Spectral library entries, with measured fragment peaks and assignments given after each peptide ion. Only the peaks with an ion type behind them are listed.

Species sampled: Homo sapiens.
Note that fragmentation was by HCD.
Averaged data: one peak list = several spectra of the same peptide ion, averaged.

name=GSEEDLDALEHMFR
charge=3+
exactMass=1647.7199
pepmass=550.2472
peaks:
120.0805 <76> imm. F
175.1189 <39> y1
453.2314 <46> y3
590.2894 <72> y4
719.3280 <100> y5
832.4158 <34> y6
903.4406 <42> y7
1018.4857 <68> y8
Confidence in the match: 99%

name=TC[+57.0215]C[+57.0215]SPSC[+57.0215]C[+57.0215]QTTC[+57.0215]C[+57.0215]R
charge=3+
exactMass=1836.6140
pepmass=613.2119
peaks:
101.0710 <11> imm. Q
112.0870 <6> imm. R-NH3
133.0429 <64> imm. C(cam)
157.0973 <4> internal-SP-CO
158.0918 <3> y1-NH3
175.1191 <24> y1
185.0930 <6> internal-SP
289.0969 <7> internal-C[+57.0215]Q
318.1236 <7> y2-NH3
321.0688 <5> internal-C[+57.0215]C[+57.0215]
335.1504 <21> y2
404.1664 <5> y6-H2O++
478.1548 <5> y3-NH3
495.1813 <44> y3
509.1432 <34> b4
596.2292 <85> y4
665.2379 <5> y10++
693.2264 <18> b6
697.2769 <100> y5
808.3099 <23> y6-NH3
825.3356 <25> y6
853.2587 <25> b7
968.3429 <6> y7-NH3
985.3694 <7> y7
1013.2899 <7> b8
Confidence in the match: 99%

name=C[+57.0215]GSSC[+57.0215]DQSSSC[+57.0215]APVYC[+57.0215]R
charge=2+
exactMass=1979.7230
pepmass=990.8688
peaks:
112.0870 <3> imm. R-NH3
133.0426 <23> a1
175.1186 <29> y1
190.0644 <3> a2
218.0592 <17> b2
230.0592 <3> internal-SC[+57.0215]-H2O
248.0697 <7> internal-SC[+57.0215]
276.0649 <5> internal-C[+57.0215]D
287.0806 <7> b3-H2O
305.0914 <24> b3
318.1233 <8> y2-NH3
324.1013 <3> internal-YC[+57.0215]
335.1497 <31> y2
363.0968 <4> internal-SC[+57.0215]D
374.1131 <12> b4-H2O
392.1238 <5> b4
404.1237 <6> internal-C[+57.0215]DQ
450.1291 <2> internal-SSC[+57.0215]D
481.1866 <6> y3-NH3
491.1555 <4> internal-SC[+57.0215]DQ
498.2134 <40> y3
534.1440 <2> b5-H2O
597.2817 <5> y4
649.1710 <3> b6-H2O
667.1818 <7> b6
677.3086 <10> y5-NH3
694.3348 <100> y5
765.3716 <32> y6
777.2301 <3> b7-H2O
925.4025 <24> y7
1012.4346 <34> y8
1099.4661 <42> y9
1186.4984 <60> y10
1297.5323 <9> y11-NH3
1314.5569 <19> y11
1429.5833 <16> y12
1430.5865 <16> y12 isotope
1589.6144 <7> y13
1676.6461 <4> y14
Confidence in the match: 99%

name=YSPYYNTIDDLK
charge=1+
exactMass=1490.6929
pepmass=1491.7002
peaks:
129.1021 <3> y1-H2O
136.0752 <6> imm. Y
147.1125 <3> y1
216.0974 <2> internal-NT
233.1281 <10> internal-PY-CO
260.1966 <10> y2
261.1231 <15> internal-PY
278.1144 <3> internal-YN
311.1710 <3> internal-NTI-H2O
329.1822 <3> internal-NTI
344.1449 <5> internal-IDD
348.1552 <6> b3
361.1510 <3> internal-YNT-H2O
375.2238 <10> y3
379.1614 <4> internal-YNT
424.1867 <17> internal-PYY
441.1784 <2> internal-YYN
445.1913 <5> internal-TIDD
472.2400 <3> y4-H2O
483.2237 <6> a4
490.2509 <24> y4
492.2509 <2> internal-YNTI
511.2197 <15> b4
538.2300 <22> internal-PYYN
603.3353 <23> y5
639.2780 <16> internal-PYYNT
646.2876 <7> a5
674.2819 <15> b5
704.3827 <40> y6
752.3601 <8> internal-PYYNTI
770.3149 <4> b6-H2O
771.3040 <5> b6-NH3
788.3260 <10> b6
800.4159 <5> y7-H2O
801.4031 <10> y7-NH3
818.4257 <50> y7
871.3643 <13> b7-H2O
889.3777 <12> b7
974.4633 <5> a8
981.4881 <35> y8
1002.4574 <14> b8
1100.4662 <4> b9-NH3
1101.4580 <4> b9-NH3 isotope
1117.4868 <11> b9
1144.5508 <7> y9
1224.5896 <17> y10-NH3
1232.5120 <29> b10
1241.6049 <100> y10
Confidence in the match: 99%